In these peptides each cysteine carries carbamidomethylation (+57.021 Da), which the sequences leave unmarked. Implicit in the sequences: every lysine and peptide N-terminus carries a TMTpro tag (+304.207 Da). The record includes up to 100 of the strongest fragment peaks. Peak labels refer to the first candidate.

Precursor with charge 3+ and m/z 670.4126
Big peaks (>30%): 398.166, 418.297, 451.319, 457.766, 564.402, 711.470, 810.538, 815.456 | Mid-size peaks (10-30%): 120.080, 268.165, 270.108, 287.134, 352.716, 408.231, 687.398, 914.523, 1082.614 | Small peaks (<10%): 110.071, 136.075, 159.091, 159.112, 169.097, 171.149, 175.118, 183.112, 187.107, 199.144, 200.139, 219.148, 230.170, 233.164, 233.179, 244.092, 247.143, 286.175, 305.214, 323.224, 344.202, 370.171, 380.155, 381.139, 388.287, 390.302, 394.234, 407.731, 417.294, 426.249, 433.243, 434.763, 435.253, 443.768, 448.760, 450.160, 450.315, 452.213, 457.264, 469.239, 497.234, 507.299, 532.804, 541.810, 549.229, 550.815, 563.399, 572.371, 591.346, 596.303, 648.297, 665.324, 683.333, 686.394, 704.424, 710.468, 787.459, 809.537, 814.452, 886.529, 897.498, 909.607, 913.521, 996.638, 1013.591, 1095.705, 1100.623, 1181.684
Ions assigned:
451.319 → y1 +K
564.402 → y2 +I
711.470 → y3 +F
810.538 → y4 +V
909.607 → y5 +V
996.638 → y6 +S
1095.705 → y7 +V
418.297 → b1 +I
572.371 → b3 +PG
687.398 → b4 +D
815.456 → b5 +Q
914.523 → b6 +V
1013.591 → b7 +V
1100.623 → b8 +S
787.459 → y12-H2O++
897.498 → b6-NH3
1082.614 → b8-H2O
1181.684 → b9-H2O
390.302 → a1
886.529 → a6
159.112 → internal VS-CO
169.097 → internal VS-H2O
171.149 → internal VV-CO
187.107 → internal VS
199.144 → internal VV
219.148 → internal VF-CO
244.092 → internal DQ
247.143 → internal VF
268.165 → internal VVS-H2O
270.108 → internal PGD
286.175 → internal VVS
398.166 → internal PGDQ
433.243 → internal SVVF
497.234 → internal PGDQV
596.303 → internal PGDQVV
120.080 → imm(F)
305.214 → whole tag
Ranked matches:
1) IPGDQVVSVVFIK (confident)
Modifications: only the fixed ones
Chemical formula: C82[13C]14H159N17[15N]4O24
Precursor mass error: -2.9 ppm
Matched intensity: 74%
Bond coverage: 11 of 12
Organism: Homo sapiens
Observed mass: 2008.216 Da
Order not shown by the fragments: P2-G3

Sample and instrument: The sample is from Homo sapiens. The digesting enzyme was trypsin. Acquired on Orbitrap Exploris 480 with HCD.